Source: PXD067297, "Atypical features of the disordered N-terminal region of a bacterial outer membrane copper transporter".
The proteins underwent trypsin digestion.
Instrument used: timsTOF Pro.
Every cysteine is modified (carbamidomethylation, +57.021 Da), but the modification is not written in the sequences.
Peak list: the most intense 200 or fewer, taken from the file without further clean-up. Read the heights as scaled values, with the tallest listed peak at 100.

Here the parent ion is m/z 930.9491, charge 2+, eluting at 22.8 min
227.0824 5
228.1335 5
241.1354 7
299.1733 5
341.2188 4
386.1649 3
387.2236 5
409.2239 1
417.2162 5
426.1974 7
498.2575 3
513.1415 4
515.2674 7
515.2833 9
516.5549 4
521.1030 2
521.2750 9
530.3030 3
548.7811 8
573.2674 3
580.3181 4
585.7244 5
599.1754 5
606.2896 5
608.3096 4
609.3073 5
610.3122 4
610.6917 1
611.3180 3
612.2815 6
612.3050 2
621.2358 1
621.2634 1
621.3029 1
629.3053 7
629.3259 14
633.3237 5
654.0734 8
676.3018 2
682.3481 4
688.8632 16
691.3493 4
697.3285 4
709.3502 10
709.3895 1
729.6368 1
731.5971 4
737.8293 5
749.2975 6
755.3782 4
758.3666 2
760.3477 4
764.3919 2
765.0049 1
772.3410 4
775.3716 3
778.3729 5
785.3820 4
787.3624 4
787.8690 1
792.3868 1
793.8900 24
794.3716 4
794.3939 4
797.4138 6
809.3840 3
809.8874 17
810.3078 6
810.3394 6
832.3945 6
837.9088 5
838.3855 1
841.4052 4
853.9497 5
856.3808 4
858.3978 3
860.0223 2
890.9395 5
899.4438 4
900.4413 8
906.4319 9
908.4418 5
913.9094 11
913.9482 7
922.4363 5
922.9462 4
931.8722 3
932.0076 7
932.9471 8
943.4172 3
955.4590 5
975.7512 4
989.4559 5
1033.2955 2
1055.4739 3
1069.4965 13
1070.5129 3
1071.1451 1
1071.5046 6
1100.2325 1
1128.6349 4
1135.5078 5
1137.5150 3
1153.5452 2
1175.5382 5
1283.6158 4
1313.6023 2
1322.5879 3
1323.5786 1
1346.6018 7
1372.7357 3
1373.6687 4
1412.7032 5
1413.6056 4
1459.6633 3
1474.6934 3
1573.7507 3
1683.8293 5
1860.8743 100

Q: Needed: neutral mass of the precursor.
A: 1859.884 Da, from (m/z − 1.00728) × 2.

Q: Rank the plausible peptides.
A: VSTVQNYNVM(ox)TSNLM(ox)K [99%]

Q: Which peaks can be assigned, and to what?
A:
  387.2236 b_4+
  498.2575 b_5-NH3+
  515.2833 b_5+
  521.2750 y_4+
  608.3096 y_5+
  612.3050 b_6-NH3+
  629.3259 b_6+
  691.3493 y_6-H2O+
  709.3502 y_6+
  737.8293 y_12++
  764.3919 a_7+
  775.3716 b_7-NH3+
  778.3729 y_13-H2O++
  787.3624 y_13++
  787.8690 y_13++ M+1
  792.3868 b_7+
  837.9088 y_14++
  838.3855 y_7-H2O+
  856.3808 y_7+
  906.4319 b_8+
  922.4363 p-NH3++
  922.9462 p-NH3++ M+1
  955.4590 y_8+
  1069.4965 y_9+
  1135.5078 b_10-NH3+
  1322.5879 b_12-H2O+
  1346.6018 y_11+
  1474.6934 y_12+
  1573.7507 y_13+
  1860.8743 p+